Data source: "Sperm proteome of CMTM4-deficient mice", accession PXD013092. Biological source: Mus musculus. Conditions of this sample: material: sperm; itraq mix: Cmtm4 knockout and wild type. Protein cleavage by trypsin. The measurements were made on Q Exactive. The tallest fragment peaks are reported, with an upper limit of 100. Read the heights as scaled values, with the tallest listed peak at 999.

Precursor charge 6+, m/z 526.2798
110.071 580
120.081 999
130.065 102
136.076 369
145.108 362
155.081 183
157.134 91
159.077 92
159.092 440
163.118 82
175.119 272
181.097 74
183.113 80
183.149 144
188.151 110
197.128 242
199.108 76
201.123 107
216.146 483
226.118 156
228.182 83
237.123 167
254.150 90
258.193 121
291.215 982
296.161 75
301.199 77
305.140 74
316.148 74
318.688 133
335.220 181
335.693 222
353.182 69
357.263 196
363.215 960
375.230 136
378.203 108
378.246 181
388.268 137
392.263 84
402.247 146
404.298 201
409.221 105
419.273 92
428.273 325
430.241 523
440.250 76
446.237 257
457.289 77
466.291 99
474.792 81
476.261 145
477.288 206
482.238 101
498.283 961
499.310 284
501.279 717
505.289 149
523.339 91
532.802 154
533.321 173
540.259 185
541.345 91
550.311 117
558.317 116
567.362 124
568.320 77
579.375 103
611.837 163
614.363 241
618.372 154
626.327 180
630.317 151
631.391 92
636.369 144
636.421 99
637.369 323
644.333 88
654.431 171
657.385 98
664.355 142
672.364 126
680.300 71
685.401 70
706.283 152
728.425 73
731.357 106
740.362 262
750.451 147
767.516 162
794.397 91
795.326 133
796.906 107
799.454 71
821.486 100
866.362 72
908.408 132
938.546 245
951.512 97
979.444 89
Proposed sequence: [+144.1021]-VADALAN[+0.9840]AAGHLDDLPGALSALSDLHAHK[+144.1021] [65%]; or another sequence or form [35%]
Peak labels: 291.22 -> y1 | 428.27 -> y2 | 499.31 -> y3 | 636.37 -> y4 | 318.69 -> y4++ | 375.23 -> y5++ | 951.51 -> y7 | 476.26 -> y7++ | 532.80 -> y8++ | 568.32 -> y9++ | 611.84 -> y10++ | 430.24 -> b3 | 501.28 -> b4 | 614.36 -> b5 | 685.40 -> b6 | 740.36 -> b14++ | 796.91 -> b15++ | 731.36 -> b14-H2O++ | 402.25 -> a3 | 226.12 -> internal PGA | 316.15 -> internal LSD | 110.07 -> Imm-H | 145.11 -> intact tag